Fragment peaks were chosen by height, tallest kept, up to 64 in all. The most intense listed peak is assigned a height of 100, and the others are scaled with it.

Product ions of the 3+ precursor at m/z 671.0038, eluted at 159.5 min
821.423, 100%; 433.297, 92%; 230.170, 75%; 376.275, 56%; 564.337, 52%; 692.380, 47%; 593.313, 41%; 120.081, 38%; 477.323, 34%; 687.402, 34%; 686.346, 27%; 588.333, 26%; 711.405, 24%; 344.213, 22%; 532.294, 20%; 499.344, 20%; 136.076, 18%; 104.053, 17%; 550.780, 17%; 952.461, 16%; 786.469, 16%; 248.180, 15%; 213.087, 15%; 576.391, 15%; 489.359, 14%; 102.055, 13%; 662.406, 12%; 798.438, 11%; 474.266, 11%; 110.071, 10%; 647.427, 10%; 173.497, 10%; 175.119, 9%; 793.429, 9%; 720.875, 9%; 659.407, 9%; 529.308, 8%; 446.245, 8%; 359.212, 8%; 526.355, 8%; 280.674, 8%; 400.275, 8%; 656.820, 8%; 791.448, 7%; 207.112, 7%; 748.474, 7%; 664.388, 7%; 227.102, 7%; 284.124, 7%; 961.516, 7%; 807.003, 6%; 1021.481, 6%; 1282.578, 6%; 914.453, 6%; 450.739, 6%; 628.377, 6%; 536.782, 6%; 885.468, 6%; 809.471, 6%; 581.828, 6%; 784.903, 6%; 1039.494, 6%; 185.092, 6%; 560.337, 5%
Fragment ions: 376.275 [y1 +K(+229.16)]; 433.297 [y2 +G]; 564.337 [y3 +M]; 711.405 [y4 +F]; 798.438 [y5 +S]; 885.468 [y6 +S]; 359.212 [b1 +(+229.16)-E]; 446.245 [b2 +S]; 593.313 [b3 +F]; 692.380 [b4 +V]; 821.423 [b5 +E]; 952.461 [b6 +M]; 1039.494 [b7 +S]; 1021.481 [b7-18]; 1282.578 [b10-18]; 664.388 [a4]; 793.429 [a5]; 102.055 [imm(E)]; 104.053 [imm(M)]; 120.081 [imm(F)]; 230.170 [cleaved tag]
Best hit: (+229.16)-ESFVEMSSSSFMGK(+229.16) (0.99)
Calculated mass: 2009.9844 Da; Error: +2.6 ppm; Intensity explained: 56%
Another precursor seems to contribute: (+229.16)-NPFVVPDAPK(+229.16)APEITAVTK(+229.16) (4+, m/z 671.15): 477.323 [y2]; 576.391 [y3]; 588.333 [b3]; 647.427 [y4]; 687.402 [b4]; 748.474 [y5]; 786.469 [b5]

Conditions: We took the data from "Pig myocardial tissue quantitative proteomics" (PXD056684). Material from Sus scrofa domesticus was analysed. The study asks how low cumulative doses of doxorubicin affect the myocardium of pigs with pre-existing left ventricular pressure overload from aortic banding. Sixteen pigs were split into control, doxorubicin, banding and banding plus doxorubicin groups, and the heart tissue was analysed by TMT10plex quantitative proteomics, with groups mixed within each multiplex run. Experimental condition: strain: Large White; material: myocardial tissue. The enzyme used for digestion was trypsin. The measurements used Orbitrap Fusion as the mass spectrometer and HCD for fragmentation.